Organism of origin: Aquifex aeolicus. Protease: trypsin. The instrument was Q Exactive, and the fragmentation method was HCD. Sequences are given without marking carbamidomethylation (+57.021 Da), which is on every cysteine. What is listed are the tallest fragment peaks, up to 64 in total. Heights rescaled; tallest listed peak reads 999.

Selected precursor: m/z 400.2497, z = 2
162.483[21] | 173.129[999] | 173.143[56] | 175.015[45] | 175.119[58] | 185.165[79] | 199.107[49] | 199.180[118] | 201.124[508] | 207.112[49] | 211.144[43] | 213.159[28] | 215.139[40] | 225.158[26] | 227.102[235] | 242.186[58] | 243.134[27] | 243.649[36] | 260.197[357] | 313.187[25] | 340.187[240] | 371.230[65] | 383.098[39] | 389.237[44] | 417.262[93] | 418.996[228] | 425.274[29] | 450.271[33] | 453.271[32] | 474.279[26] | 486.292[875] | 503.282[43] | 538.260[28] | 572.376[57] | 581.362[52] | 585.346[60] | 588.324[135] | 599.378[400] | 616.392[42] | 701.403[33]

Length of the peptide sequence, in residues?
Residue count: 7.

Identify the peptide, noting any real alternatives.
SLIPELK - 95%

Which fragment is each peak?
y2 260.20
y3 389.24
y4 486.29
y4(2+) 243.65
y5 599.38
b2 201.12
y2-H2O 242.19
y3-H2O 371.23
y5-H2O 581.36
a2 173.13
int(PE-CO) 199.11
int(IP) 211.14
int(EL-CO) 215.14
int(PE) 227.10
int(EL) 243.13
int(IPE) 340.19
int(LIPE) 453.27